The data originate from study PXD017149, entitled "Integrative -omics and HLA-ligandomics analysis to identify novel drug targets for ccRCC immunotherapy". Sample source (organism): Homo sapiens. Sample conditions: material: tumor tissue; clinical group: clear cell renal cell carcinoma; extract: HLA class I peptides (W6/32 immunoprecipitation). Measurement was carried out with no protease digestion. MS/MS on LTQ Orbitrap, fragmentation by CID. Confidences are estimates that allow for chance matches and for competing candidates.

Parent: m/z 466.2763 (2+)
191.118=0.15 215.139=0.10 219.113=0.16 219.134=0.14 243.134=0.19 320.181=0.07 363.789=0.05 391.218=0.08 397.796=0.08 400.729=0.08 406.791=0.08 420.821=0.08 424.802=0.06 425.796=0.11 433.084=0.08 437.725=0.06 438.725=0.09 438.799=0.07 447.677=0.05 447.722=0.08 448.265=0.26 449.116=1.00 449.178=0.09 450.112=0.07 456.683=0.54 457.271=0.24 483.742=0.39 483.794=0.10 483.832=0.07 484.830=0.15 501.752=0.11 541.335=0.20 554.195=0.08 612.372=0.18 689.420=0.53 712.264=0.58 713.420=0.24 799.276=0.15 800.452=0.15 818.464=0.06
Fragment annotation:
- 219.13: y2 +SL
- 320.18: y3 +T
- 391.22: y4 +A
- 689.42: y7 +KGL
- 818.46: y8 +E
- 243.13: b2 +LE
- 541.34: b5 +KGL
- 612.37: b6 +A
- 713.42: b7 +T
- 800.45: b8 +S
- 400.73: b8^2+
- 215.14: a2
- 457.27: p-H2O^2+
Peptide matches:
- LEKGLATSL	90%
- LEGKLATLS	5%
The fragments do not clearly separate these candidates.
Modifications: none | Calculated monoisotopic mass: 930.5386 Da | Precursor error: -0.6 ppm | Intensity explained: 32% | Bond coverage: 6 of 8 | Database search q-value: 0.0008 | Protein's organism: Homo sapiens | Precursor neutral mass: 930.538 Da | Order taken from the database: K3-L5